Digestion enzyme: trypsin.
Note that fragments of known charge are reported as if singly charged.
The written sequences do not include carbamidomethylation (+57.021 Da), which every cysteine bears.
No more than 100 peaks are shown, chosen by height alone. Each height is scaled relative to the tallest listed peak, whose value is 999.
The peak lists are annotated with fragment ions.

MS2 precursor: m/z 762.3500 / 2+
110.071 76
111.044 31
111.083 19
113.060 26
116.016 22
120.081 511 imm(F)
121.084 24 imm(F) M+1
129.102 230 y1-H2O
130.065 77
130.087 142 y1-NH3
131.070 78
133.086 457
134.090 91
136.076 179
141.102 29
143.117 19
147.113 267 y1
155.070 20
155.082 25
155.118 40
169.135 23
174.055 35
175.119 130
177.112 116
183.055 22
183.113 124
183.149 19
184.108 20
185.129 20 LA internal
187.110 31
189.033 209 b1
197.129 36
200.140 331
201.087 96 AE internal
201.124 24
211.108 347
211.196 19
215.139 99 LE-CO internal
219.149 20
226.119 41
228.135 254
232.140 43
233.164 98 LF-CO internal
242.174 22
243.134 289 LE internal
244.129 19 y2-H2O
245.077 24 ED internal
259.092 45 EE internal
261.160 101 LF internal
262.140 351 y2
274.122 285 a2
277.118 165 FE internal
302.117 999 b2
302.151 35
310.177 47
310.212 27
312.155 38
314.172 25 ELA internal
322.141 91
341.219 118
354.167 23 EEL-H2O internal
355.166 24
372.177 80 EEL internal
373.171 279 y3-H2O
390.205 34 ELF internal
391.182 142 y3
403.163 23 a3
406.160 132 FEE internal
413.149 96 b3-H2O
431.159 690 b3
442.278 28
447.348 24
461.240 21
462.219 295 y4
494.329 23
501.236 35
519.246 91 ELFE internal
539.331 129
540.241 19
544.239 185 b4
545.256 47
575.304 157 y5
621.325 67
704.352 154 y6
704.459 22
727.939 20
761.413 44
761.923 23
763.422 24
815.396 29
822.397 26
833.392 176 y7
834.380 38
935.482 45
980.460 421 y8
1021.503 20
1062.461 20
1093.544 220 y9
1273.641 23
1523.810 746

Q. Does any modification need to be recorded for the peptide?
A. Modified: yes (formylation on the N-terminus).

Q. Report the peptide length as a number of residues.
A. It has 12 residues.

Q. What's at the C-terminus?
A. K, lysine.

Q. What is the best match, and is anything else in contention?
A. [Formyl]-CLELFEELAEDK
Confidence: 90%

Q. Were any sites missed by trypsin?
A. No.